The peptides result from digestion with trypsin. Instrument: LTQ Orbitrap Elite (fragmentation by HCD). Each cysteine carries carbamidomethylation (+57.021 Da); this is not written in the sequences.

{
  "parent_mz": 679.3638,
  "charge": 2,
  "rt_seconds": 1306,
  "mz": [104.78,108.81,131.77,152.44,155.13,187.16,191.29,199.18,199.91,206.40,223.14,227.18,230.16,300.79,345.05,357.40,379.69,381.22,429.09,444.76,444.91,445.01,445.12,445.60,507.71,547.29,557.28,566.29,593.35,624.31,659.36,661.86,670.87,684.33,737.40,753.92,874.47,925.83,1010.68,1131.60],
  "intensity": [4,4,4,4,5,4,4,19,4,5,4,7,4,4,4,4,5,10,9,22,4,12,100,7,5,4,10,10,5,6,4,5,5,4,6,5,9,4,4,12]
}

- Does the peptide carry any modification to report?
  Yes, record a heavy SILAC label on K11.

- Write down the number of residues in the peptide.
  It has 11 residues.

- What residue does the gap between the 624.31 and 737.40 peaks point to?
  They sit 113.09 apart, and that matches leucine or isoleucine (L/I) (residue mass 113.08).

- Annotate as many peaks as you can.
  155.13 → y1
199.18 → a2
227.18 → b2
381.22 → y3
557.28 → y9-H2O²⁺
566.29 → y9²⁺
624.31 → y5
737.40 → y6
874.47 → y7

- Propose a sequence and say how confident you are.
  IIEQHINEPEK[Label:13C(6)15N(2)] [0.99]